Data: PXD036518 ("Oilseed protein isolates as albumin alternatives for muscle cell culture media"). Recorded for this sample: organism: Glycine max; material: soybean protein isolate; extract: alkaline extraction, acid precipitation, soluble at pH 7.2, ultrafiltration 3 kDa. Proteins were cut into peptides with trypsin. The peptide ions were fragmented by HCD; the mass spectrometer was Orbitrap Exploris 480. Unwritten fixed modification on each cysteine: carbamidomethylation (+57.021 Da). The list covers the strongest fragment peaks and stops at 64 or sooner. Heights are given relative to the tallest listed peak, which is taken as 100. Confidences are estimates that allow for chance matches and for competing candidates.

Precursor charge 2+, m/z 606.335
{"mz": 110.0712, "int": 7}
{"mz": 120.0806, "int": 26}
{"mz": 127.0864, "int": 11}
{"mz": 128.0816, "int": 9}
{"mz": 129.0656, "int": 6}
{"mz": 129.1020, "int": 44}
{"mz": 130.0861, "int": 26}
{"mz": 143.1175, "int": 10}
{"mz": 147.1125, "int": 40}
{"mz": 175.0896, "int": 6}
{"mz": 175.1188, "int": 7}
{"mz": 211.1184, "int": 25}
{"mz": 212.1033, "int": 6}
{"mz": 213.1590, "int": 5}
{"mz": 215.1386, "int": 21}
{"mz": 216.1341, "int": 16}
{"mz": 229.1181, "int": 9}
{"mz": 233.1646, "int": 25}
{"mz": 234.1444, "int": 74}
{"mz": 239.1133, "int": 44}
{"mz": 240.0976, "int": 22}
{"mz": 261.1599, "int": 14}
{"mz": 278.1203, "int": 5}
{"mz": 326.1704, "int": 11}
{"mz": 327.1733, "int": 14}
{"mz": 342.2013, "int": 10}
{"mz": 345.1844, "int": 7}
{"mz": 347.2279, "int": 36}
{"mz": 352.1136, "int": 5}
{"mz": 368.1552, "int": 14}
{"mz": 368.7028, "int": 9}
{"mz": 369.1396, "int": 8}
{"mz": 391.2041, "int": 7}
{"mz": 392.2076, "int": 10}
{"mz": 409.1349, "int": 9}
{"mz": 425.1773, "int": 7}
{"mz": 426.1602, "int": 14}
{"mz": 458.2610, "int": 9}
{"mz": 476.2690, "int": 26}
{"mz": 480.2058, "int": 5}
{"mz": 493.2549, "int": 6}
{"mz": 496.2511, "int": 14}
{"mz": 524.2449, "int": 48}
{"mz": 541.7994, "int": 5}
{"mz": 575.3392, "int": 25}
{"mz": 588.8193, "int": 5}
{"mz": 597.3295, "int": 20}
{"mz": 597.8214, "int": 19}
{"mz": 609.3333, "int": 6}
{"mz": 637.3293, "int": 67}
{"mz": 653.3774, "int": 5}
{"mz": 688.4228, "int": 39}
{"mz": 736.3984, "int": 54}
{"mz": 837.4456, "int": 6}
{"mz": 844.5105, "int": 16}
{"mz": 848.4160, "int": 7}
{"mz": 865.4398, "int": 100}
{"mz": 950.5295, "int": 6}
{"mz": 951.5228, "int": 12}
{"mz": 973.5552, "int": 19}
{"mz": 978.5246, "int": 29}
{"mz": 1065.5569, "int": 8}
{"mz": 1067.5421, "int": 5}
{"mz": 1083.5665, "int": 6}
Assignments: {"y1": 147.1125, "y2": 234.1444, "y3": 347.2279, "y4": 476.2690, "y5": 575.3392, "y6": 688.4228, "y8": 844.5105, "b3": 368.1552, "b4": 425.1773, "b5": 524.2449, "b6": 637.3293, "b7": 736.3984, "b8": 865.4398, "b9": 978.5246, "b10": 1065.5569, "y1-H2O": 129.1020, "y1-NH3": 130.0861, "y2-H2O": 216.1341, "y4-H2O": 458.2610, "b2-H2O": 239.1133, "b2-NH3": 240.0976, "b8-NH3": 848.4160, "a5": 496.2511, "a6": 609.3333, "a8": 837.4456, "a9": 950.5295, "parent-H2O^2": 597.3295, "parent-NH3^2": 597.8214, "internal VI": 213.1590, "internal VE": 229.1181, "internal IVE": 342.2013}
Suggested sequence: QQE(-18.01)GVIVELSK
Confidence: 0.40
Alternative assignments: QQE(-18.01)GVIVEISK, probability 0.40; none of these, probability 0.20
The sequence fits with Ile and with Leu.
Observed mass: 1210.655 Da